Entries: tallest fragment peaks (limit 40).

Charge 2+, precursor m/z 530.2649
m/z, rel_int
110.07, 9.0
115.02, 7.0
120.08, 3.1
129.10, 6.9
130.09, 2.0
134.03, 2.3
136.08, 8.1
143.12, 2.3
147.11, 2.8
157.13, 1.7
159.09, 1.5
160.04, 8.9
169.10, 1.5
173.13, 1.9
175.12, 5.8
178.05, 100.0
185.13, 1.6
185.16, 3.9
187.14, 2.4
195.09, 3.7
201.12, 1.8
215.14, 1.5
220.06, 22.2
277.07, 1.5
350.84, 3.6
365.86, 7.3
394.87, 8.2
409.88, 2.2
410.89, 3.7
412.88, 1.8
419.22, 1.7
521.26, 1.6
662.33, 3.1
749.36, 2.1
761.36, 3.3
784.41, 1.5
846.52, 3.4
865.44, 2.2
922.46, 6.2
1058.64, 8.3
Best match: HGTFDDVIR [probable, 90%]
PTMs: none; Calculated mass: 1058.5145 Da; Precursor mass error: +0.7 ppm; Cleavages seen: 3 of 8; Precursor neutral mass: 1058.515 Da
Ion assignments: 110.07: H immonium; 922.46: y8+; 175.12: y1+; 195.09: b2+; 120.08: F immonium; 865.44: y7+; 521.26: precursor-H2O++

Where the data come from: Protease for the digest: trypsin. These are deconvoluted peaks, so an ion of higher charge, the precursor included, can appear at its 1+ m/z.